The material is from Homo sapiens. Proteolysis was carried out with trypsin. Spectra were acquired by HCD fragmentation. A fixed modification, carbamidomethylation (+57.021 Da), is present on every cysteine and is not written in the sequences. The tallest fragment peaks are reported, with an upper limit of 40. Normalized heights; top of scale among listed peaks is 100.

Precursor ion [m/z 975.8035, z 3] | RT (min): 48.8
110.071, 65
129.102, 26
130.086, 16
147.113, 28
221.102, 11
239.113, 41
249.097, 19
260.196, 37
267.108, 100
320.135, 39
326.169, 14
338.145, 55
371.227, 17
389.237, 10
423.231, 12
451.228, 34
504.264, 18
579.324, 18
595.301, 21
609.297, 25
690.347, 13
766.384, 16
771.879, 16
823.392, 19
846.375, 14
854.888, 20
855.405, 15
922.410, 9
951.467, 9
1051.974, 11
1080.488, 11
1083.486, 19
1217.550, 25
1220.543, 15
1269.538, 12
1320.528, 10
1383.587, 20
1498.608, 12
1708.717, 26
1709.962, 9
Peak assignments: [(147.113, "y1 +K"), (260.196, "y2 +I"), (389.237, "y3 +E"), (504.264, "y4 +D"), (267.108, "b2 +HE"), (338.145, "b3 +A"), (451.228, "b4 +L"), (579.324, "b5 +K"), (823.392, "b7 +EN(+0.98)"), (609.297, "b11++"), (771.879, "b14++ +PID"), (129.102, "y1-H2O"), (130.086, "y1-NH3"), (371.227, "y3-H2O"), (249.097, "b2-H2O"), (320.135, "b3-H2O"), (239.113, "a2"), (423.231, "a4"), (326.169, "internal PID"), (110.071, "Imm-H")]
Call: HEALKEN(+0.98)GVTHPIDYHTTDYVDEIK
Assignment confidence: 99%
Chemical formula: C129H193N33O45
Matched intensity: 67%
Bonds covered: 11 of 24
Organism: Homo sapiens
Precursor neutral mass: 2924.389 Da
Order taken from the database: H1-E2, E6-N7, G8-H11, P12-D14, Y15-V21